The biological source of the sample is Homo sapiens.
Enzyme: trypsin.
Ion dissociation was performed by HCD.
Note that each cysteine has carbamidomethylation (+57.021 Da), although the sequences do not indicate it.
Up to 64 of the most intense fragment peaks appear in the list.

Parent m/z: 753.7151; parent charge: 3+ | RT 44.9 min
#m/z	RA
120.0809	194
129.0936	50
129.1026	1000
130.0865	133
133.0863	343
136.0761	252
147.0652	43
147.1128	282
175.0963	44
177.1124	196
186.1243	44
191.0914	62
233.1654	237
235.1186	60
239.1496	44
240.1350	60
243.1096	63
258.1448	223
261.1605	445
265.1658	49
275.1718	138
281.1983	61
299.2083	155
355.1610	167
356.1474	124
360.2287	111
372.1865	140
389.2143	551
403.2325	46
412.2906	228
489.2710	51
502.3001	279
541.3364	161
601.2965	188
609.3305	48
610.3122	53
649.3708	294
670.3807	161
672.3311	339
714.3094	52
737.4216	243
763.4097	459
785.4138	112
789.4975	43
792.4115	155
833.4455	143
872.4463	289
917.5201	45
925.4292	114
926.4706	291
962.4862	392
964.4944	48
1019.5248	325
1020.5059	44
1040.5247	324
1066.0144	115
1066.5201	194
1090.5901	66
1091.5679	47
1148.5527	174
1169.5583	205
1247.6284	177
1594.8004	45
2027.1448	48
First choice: KGILEEYEKENYNFLNQK
How sure: 0.99
Protein: Regulator of G-protein signaling 9 (RGS9, O75916)
Peak annotations:
| m/z | ion |
|---|---|
| 120.0809 | F immonium |
| 129.1026 | y(1)-H2O |
| 130.0865 | y(1)-NH3 |
| 136.0761 | Y immonium |
| 147.1128 | y(1) |
| 186.1243 | b(2) |
| 233.1654 | FL-CO internal |
| 243.1096 | NQ internal |
| 258.1448 | y(2)-NH3 |
| 261.1605 | FL internal |
| 275.1718 | y(2) |
| 281.1983 | b(3)-H2O |
| 299.2083 | b(3) |
| 372.1865 | y(3)-NH3 |
| 389.2143 | y(3) |
| 412.2906 | b(4) |
| 502.3001 | y(4) |
| 541.3364 | b(5) |
| 610.3122 | b(10) 2+ |
| 649.3708 | y(5) |
| 670.3807 | b(6) |
| 763.4097 | y(6) |
| 833.4455 | b(7) |
| 926.4706 | y(7) |
| 962.4862 | b(8) |
| 1040.5247 | y(8) |
| 1066.0144 | y(17) 2+ |
| 1066.5201 | y(17) 2+ isotope |
| 1090.5901 | b(9) |
| 1169.5583 | y(9) |